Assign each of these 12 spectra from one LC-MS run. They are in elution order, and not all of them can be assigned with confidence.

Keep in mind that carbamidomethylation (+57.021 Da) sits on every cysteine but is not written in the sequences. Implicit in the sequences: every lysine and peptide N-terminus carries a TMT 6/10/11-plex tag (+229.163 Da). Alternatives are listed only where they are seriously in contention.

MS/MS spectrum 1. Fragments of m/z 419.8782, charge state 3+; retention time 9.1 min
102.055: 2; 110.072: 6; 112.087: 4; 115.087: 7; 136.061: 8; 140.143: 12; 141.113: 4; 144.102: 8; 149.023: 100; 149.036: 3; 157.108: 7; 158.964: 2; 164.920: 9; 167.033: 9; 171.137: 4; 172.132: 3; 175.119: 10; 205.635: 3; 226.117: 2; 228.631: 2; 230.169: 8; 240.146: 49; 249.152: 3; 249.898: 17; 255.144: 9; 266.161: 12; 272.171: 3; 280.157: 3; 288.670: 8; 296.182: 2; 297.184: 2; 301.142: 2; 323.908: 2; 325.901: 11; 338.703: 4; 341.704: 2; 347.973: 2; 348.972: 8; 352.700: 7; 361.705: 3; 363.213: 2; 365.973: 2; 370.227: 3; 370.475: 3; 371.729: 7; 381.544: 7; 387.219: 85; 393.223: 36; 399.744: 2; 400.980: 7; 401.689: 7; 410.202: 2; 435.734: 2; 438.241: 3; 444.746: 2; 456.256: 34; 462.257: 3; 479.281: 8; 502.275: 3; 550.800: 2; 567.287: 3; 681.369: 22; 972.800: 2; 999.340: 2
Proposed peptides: unknown

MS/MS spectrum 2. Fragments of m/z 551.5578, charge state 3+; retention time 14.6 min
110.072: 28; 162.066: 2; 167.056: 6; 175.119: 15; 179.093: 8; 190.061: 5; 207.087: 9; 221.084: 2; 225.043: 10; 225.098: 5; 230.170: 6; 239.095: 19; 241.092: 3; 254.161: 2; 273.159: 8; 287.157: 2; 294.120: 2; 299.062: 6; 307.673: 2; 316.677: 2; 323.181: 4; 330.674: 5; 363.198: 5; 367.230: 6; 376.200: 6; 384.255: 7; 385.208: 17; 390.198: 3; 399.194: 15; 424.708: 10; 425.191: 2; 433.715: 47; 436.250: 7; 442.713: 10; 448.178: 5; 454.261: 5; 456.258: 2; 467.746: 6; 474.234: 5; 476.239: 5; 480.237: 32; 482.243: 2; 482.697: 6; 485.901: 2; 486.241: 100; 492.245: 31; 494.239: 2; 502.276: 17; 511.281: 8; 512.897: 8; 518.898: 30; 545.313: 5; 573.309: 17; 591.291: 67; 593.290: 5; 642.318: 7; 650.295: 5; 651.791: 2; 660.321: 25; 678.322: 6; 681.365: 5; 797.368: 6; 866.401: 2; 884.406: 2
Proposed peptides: {"HS(+79.97)HSHS(+79.97)PMSTR": "98%"}
Explained intensity: 31% | Species: Mus musculus | Order not shown by the fragments: S2-S4, H5-S6, S9-T10
What each peak is: 591.29 (y5); 518.90 (parent-H3PO4³⁺); 110.07 (imm H); 573.31 (b3-H3PO4); 175.12 (y1); 399.19 (y7-H3PO4²⁺); 436.25 (b2-H3PO4); 230.17 (intact tag); 797.37 (y7-H3PO4); 367.23 (b1); 448.18 (y7²⁺); 363.20 (y3); 330.67 (b4-H3PO4²⁺); 287.16 (b3-H3PO4²⁺); 884.41 (y8-H3PO4); 494.24 (y4)

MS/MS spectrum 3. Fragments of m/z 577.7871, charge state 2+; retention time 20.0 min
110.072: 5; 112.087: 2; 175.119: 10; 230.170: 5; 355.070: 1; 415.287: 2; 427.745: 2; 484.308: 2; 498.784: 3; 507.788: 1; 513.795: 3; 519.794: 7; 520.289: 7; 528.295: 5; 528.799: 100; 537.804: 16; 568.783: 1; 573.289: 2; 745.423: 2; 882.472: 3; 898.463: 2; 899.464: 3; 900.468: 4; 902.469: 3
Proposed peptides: unassigned

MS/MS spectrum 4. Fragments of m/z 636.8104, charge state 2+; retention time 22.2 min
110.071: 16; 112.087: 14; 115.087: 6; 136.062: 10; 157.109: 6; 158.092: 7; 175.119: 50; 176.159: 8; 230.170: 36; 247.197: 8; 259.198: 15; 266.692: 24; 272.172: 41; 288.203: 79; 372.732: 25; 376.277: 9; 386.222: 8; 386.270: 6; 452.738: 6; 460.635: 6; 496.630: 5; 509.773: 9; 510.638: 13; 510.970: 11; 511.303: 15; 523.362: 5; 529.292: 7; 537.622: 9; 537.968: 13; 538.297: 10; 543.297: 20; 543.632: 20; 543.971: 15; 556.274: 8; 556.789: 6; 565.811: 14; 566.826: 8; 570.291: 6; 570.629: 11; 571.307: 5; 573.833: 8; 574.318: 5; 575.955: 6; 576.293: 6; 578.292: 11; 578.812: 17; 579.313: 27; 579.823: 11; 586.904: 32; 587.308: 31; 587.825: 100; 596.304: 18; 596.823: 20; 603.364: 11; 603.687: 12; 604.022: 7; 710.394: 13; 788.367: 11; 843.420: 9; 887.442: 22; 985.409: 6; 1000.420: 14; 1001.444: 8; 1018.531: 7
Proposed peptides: {"RTS(+79.97)SEDLR": "10%", "RTSS(+79.97)EDLR": "10%", "RT(+79.97)SSEDLR": "10%"}
Same sequence; the site is what is uncertain.
What each peak is (best match): 587.83 (parent-H3PO4²⁺); 288.20 (y2); 175.12 (y1); 230.17 (intact tag); 887.44 (b6-H3PO4); 112.09 (imm R-NH3); 158.09 (y1-NH3); 386.27 (b1); 985.41 (b6); 157.11 (y1-H2O)

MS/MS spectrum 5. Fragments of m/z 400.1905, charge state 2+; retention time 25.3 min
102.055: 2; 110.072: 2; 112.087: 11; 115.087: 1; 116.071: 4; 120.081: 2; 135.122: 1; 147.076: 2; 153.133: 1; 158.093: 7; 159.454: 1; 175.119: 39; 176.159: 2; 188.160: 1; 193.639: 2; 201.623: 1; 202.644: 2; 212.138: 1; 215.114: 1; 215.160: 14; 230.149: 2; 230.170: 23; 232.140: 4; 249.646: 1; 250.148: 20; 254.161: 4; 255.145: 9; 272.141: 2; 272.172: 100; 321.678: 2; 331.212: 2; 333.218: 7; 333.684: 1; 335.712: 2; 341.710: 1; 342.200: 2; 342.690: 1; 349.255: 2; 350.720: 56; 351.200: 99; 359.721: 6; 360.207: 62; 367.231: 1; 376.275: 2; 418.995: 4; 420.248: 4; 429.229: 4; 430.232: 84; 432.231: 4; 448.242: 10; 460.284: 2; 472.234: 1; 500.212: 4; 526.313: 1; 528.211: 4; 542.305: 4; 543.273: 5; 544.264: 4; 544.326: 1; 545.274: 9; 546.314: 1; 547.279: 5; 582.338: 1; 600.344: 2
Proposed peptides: no reliable match

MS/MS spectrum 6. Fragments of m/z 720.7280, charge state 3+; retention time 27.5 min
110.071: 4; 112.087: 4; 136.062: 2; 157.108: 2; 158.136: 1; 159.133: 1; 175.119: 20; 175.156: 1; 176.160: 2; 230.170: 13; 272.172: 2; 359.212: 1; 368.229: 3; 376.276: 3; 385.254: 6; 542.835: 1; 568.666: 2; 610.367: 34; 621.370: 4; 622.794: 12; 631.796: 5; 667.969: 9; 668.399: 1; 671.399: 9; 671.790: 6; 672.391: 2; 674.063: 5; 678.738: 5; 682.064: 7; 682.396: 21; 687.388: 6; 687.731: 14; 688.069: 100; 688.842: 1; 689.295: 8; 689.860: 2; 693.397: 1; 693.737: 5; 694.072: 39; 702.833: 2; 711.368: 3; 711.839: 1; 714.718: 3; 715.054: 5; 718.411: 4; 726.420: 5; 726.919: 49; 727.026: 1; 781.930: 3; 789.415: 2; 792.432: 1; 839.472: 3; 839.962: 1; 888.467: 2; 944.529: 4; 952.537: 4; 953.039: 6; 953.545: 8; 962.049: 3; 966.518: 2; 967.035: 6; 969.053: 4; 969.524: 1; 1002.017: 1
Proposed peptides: {"EKPQSGRQT(+79.97)PQPLR": "75%"}
What each peak is: 688.07 (parent-H3PO4³⁺); 726.92 (b9-H3PO4²⁺); 610.37 (y5); 175.12 (y1); 230.17 (intact tag); 385.25 (y3); 715.05 (parent-NH3³⁺); 621.37 (b7²⁺); 112.09 (imm R-NH3); 714.72 (parent-H2O³⁺); 839.47 (b11-H3PO4²⁺); 368.23 (y3-NH3); 888.47 (b11²⁺); 157.11 (y1-H2O); 693.40 (y6-H3PO4); 359.21 (b1)

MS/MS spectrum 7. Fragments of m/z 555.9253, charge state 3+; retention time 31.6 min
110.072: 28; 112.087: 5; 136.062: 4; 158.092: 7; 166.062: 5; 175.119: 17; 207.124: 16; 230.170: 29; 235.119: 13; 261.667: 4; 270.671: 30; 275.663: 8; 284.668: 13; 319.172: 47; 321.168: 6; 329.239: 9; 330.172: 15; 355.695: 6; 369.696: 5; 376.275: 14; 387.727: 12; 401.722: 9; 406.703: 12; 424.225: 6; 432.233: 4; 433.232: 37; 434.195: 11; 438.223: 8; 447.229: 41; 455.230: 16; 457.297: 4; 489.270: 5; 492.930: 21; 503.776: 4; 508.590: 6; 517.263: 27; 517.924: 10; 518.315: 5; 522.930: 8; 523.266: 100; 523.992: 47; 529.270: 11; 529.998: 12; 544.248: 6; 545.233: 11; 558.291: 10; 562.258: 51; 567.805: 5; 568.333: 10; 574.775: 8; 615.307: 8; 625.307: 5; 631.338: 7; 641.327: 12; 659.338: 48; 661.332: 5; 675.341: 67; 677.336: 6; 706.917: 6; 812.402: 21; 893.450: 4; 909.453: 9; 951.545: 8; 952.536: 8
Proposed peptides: {"VCS(+79.97)TPHIQDGSR": "80%", "VCST(+79.97)PHIQDGSR": "20%"}
Same sequence; the site is what is uncertain.
Species: Mus musculus
What each peak is (best match): 523.27 (parent-H3PO4³⁺); 675.34 (y6); 562.26 (y5); 659.34 (b4-H3PO4); 319.17 (y3); 447.23 (b6-H3PO4²⁺); 230.17 (intact tag); 110.07 (imm H); 812.40 (y7); 175.12 (y1); 207.12 (int(PH-CO)); 455.23 (y8²⁺); 235.12 (int(PH)); 406.70 (y7²⁺); 434.20 (y4); 545.23 (y5-NH3); 558.29 (b3-H3PO4); 909.45 (y8); 329.24 (b1); 158.09 (y1-NH3); 544.25 (y5-H2O); 489.27 (b2); 625.31 (b9-H3PO4²⁺); 112.09 (imm R-NH3); 567.81 (b8-H3PO4²⁺); 893.45 (b6-H3PO4); 503.78 (b7-H3PO4²⁺)

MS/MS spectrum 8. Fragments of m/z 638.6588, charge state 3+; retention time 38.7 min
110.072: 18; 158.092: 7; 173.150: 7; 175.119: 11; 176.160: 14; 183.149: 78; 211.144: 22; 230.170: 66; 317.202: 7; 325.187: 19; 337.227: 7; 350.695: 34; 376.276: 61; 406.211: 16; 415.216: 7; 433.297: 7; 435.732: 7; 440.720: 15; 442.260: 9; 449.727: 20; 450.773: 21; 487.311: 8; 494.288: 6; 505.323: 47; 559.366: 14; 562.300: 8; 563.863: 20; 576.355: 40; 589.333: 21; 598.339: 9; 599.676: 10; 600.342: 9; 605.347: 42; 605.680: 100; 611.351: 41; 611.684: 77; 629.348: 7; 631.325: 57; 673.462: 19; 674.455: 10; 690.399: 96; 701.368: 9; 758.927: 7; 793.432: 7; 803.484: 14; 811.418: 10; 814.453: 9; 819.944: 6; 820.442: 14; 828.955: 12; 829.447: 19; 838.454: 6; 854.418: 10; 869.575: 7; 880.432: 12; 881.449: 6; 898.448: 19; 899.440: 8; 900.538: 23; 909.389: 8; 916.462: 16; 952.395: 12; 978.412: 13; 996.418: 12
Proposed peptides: {"SSTGS(+79.97)PTSPINAEK": "95%"}
Explained intensity: 38% | Order not shown by the fragments: S2-G4, S5-T7
What each peak is: 690.40 (y4); 230.17 (intact tag); 376.28 (y1); 631.33 (b5-H3PO4); 505.32 (y2); 576.36 (y3); 900.54 (y6); 450.77 (y6²⁺); 325.19 (int(PIN)); 916.46 (b8-H3PO4); 803.48 (y5); 996.42 (b8-H2O); 442.26 (y6-NH3²⁺); 909.39 (b7-H2O); 487.31 (y2-H2O); 562.30 (b4); 317.20 (b1); 494.29 (y7²⁺)

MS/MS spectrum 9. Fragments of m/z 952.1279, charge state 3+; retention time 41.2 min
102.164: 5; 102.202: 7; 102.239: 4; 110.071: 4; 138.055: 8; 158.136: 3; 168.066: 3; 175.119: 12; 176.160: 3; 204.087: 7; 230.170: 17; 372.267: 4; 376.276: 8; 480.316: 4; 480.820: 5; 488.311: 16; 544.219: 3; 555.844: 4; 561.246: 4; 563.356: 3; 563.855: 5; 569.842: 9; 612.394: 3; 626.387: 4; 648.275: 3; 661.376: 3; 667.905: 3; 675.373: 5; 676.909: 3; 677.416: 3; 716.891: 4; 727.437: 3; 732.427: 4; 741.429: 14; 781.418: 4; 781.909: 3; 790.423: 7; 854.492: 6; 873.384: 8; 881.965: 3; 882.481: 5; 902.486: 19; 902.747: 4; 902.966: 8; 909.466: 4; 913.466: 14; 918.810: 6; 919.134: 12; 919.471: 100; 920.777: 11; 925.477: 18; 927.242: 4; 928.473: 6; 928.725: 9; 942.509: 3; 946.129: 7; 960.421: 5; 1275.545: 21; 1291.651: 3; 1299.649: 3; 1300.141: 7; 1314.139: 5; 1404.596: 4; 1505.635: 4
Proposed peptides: {"KRYS(+79.97)YLTEPSMSPQSPCER": "99%"}
Explained intensity: 54% | Species: Mus musculus | Order not shown by the fragments: K1-R2, Y3-L6, P9-M11, P13-Q14, P16-E18
What each peak is: 919.47 (parent-H3PO4³⁺); 1275.55 (y11); 230.17 (intact tag); 488.31 (b4-H3PO4²⁺); 741.43 (b8-H3PO4²⁺); 175.12 (y1); 569.84 (b5-H3PO4²⁺); 873.38 (y7); 790.42 (b8²⁺); 946.13 (parent-H2O³⁺); 675.37 (b6²⁺); 960.42 (y8); 561.25 (y4); 781.42 (b8-H2O²⁺); 716.89 (b7-H2O²⁺); 1404.60 (y12); 626.39 (b6-H3PO4²⁺); 1505.64 (y13); 372.27 (b2²⁺); 544.22 (y4-NH3); 942.51 (b12-H3PO4²⁺); 781.91 (b8-NH3²⁺); 648.28 (y5); 677.42 (b7-H3PO4²⁺ iso1); 1291.65 (b18-H3PO4²⁺); 676.91 (b7-H3PO4²⁺)

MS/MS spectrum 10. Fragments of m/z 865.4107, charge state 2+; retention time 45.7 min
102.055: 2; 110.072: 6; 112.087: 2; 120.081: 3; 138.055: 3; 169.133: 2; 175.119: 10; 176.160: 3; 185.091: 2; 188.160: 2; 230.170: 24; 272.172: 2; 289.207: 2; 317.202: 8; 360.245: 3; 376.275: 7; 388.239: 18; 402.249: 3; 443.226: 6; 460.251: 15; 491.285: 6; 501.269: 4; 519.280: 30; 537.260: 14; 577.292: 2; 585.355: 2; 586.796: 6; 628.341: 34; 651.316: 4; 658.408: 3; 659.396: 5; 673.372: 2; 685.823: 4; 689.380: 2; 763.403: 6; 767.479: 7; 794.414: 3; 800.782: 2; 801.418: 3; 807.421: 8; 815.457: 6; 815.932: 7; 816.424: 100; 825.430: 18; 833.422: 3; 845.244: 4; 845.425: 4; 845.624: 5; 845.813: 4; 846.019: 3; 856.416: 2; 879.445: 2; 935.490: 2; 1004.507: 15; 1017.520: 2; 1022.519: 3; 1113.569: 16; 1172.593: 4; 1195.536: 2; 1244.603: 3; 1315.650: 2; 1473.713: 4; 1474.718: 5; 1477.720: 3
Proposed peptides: {"SAMPFTAS(+79.97)PAPSTR": "98%"}
Explained intensity: 64% | Species: Mus musculus | Order not shown by the fragments: P4-F5, T6-A7, P9-A10, P11-T13
What each peak is: 816.42 (parent-H3PO4²⁺); 628.34 (y6); 519.28 (b3); 230.17 (intact tag); 388.24 (b2); 1113.57 (y11-H3PO4); 1004.51 (b8-H3PO4); 460.25 (y4); 175.12 (y1); 317.20 (b1); 443.23 (y4-NH3); 763.40 (b5); 491.29 (a3); 1172.59 (b10-H3PO4); 501.27 (b3-H2O); 120.08 (imm F); 360.25 (a2); 1244.60 (y12-H3PO4); 289.21 (a1); 112.09 (imm R-NH3); 935.49 (b7); 1315.65 (y13-H3PO4); 856.42 (parent-H2O²⁺); 185.09 (int(PS))

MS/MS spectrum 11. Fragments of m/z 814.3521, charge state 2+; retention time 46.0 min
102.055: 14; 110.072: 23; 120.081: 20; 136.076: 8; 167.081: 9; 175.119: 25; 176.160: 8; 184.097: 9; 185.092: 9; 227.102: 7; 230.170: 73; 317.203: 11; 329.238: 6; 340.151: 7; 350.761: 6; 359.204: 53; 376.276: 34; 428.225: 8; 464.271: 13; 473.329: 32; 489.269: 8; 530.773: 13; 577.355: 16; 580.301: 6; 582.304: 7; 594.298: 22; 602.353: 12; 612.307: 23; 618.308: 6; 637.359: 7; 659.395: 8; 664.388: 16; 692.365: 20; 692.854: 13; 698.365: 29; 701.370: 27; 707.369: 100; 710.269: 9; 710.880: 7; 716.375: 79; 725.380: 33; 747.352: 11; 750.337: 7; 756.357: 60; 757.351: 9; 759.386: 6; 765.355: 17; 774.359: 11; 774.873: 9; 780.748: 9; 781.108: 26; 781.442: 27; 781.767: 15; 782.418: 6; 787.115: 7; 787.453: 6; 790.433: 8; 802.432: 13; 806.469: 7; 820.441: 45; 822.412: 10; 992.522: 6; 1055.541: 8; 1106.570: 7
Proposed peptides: {"SFISSS(+79.97)PSS(+79.97)PSR": "80%", "SFISS(+79.97)SPSS(+79.97)PSR": "15%"}
Same sequence; the site is what is uncertain.
Species: Mus musculus
What each peak is (best match): 230.17 (intact tag); 359.20 (y3); 820.44 (b6-H3PO4); 175.12 (y1); 612.31 (y6-H3PO4); 120.08 (imm F); 577.36 (b3); 664.39 (b4); 464.27 (b2); 317.20 (b1); 428.23 (y4-H3PO4)

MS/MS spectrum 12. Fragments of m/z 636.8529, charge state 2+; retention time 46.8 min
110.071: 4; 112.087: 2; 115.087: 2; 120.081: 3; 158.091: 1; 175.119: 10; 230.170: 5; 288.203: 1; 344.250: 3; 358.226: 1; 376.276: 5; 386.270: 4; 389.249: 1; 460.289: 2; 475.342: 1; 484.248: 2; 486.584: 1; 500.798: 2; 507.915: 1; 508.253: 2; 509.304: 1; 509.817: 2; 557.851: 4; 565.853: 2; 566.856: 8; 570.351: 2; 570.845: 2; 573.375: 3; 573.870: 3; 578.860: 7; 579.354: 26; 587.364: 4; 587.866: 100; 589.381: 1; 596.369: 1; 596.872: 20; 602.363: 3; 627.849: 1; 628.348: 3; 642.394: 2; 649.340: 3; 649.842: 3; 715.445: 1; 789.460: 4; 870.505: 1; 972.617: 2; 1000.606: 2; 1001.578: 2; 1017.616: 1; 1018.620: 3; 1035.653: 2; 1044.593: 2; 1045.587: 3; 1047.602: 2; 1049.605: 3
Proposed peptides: {"RFS(+79.97)IATLR": "98%"}
Explained intensity: 54% | Order not shown by the fragments: F2-S3
What each peak is: 587.87 (parent-H3PO4²⁺); 175.12 (y1); 230.17 (intact tag); 789.46 (y7-H3PO4); 386.27 (b1); 120.08 (imm F); 628.35 (parent-NH3²⁺); 602.36 (b3-H3PO4); 573.38 (y5); 112.09 (imm R-NH3); 1000.61 (b7-H3PO4); 484.25 (b6-H2O²⁺); 642.39 (y6-H3PO4); 460.29 (y4); 288.20 (y2); 358.23 (b4-H3PO4²⁺); 627.85 (parent-H2O²⁺); 158.09 (y1-NH3); 389.25 (y3); 715.45 (b4-H3PO4)

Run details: The sample originates from Mus musculus. The study maps protein phosphorylation in mouse liver at day 5 after partial hepatectomy, the termination phase of liver regeneration. It compares this with control liver. Samples were TMT-labelled and pooled, fractionated by high-pH reverse-phase chromatography, and phosphopeptides were enriched before LC-MS/MS. Experimental condition: material: liver; extract: phosphopeptides (IMAC enrichment). The sample was digested using trypsin. The fragmentation method was HCD, and the measurements were made on Q Exactive Plus.